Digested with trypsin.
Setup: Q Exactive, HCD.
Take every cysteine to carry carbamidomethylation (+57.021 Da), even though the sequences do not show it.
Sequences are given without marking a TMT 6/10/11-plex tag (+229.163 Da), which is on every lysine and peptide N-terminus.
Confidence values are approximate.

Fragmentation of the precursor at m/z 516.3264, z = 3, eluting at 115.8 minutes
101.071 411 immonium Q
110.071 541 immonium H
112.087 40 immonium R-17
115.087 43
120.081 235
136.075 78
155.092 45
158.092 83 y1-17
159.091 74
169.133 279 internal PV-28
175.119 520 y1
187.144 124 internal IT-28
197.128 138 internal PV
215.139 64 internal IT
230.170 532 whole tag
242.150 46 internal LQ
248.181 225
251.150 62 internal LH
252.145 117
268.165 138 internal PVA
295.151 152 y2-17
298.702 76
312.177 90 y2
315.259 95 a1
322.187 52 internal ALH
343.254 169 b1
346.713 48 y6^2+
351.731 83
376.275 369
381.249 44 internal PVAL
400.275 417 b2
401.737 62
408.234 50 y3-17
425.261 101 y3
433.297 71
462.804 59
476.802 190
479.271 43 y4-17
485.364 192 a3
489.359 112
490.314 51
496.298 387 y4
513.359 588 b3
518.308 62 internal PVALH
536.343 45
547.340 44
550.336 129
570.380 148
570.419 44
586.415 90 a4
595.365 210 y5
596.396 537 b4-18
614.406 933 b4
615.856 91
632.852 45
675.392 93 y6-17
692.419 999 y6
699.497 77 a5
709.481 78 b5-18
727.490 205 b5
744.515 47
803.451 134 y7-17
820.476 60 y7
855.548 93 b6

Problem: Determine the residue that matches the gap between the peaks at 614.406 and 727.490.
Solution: Here the gap is 113.084, a match for leucine or isoleucine (L/I) with its residue mass of 113.084.

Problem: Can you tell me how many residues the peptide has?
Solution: 12 residues in total.

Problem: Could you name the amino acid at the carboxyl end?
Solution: R = arginine.

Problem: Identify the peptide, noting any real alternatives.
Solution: IGITLQPVALHR
Reliability: 99%